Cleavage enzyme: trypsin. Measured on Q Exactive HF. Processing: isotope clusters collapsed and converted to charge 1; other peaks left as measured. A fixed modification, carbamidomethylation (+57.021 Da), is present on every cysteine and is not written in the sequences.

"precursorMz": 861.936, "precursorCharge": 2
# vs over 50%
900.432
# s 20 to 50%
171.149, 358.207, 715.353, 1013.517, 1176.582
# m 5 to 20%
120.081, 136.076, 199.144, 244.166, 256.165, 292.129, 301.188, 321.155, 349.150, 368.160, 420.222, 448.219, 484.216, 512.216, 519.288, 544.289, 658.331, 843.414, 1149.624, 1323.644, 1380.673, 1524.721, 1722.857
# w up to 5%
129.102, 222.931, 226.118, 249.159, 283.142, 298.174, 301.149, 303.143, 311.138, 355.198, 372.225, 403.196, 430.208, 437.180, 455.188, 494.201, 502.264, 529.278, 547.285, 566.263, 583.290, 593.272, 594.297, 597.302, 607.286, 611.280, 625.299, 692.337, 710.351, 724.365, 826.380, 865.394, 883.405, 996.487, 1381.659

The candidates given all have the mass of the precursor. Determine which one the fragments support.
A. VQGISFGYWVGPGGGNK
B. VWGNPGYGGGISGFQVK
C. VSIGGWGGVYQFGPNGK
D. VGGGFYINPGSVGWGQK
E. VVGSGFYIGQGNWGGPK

Chosen: E (VVGSGFYIGQGNWGGPK).

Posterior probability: 99%
Matched peaks: 120.08 [immonium F] | 129.10 [y1-H2O+] | 136.08 [immonium Y] | 171.15 [a2+] | 199.14 [b2+] | 244.17 [y2+] | 256.17 [b3+] | 283.14 [internal FY-CO] | 292.13 [internal SGF] | 301.15 [internal VGSG] | 301.19 [y3+] | 311.14 [internal FY] | 349.15 [internal GSGF] | 358.21 [y4+] | 368.16 [internal GFY] | 529.28 [b6-H2O+] | 544.29 [y5+] | 547.29 [b6+] | 658.33 [y6+] | 692.34 [b7-H2O+] | 710.35 [b7+] | 715.35 [y7+] | 826.38 [y8-NH3+] | 843.41 [y8+] | 883.41 [y9-NH3+] | 900.43 [y9+] | 996.49 [y10-NH3+] | 1013.52 [y10+] | 1176.58 [y11+] | 1323.64 [y12+] | 1380.67 [y13+] | 1524.72 [y15+] | 1722.86 [p+]